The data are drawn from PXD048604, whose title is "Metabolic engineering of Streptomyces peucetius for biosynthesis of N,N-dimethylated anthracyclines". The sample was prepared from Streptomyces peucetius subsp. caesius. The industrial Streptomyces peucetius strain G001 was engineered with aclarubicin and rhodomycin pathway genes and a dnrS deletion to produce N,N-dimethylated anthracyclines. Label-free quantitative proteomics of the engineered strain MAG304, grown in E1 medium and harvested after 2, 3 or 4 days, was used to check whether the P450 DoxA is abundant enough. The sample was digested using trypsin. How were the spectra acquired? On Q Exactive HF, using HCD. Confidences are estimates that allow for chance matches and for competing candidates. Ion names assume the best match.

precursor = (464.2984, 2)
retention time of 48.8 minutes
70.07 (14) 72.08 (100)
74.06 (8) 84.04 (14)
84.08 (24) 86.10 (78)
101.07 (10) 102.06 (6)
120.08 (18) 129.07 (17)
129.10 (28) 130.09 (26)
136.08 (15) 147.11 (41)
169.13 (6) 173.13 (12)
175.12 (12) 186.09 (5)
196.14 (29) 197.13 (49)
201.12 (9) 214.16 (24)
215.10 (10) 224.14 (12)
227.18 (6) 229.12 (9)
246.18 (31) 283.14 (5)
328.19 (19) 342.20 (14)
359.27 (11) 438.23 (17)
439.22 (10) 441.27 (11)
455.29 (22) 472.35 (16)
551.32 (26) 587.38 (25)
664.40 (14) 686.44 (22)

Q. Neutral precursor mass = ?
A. 926.582 Da [(m/z − 1.00728) × 2].

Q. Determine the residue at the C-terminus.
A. Lysine, symbol K.

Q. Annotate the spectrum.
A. y(1) 147.11, y(2) 246.18, y(3) 359.27, y(4) 472.35, y(5) 587.38, y(6) 686.44, y(1)-H2O 129.10, y(1)-NH3 130.09, b(2)-H2O 224.14, b(4)-H2O 438.23, b(4)-NH3 439.22, b(5)-H2O 551.32, b(6)-H2O 664.40, a(1) 101.07, a(2) 214.16, prec-H2O^2 455.29, internal-DL-CO 201.12, internal-VD 215.10, internal-LL 227.18, internal-DL 229.12, internal-IVD 328.19, internal-DLL 342.20, internal-IVDL 441.27, imm(V) 72.08, imm(Q-NH3) 84.04, imm(K-NH3) 84.08, imm(L/I) 86.10

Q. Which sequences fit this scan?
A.
1. QIVDLLVK [99%]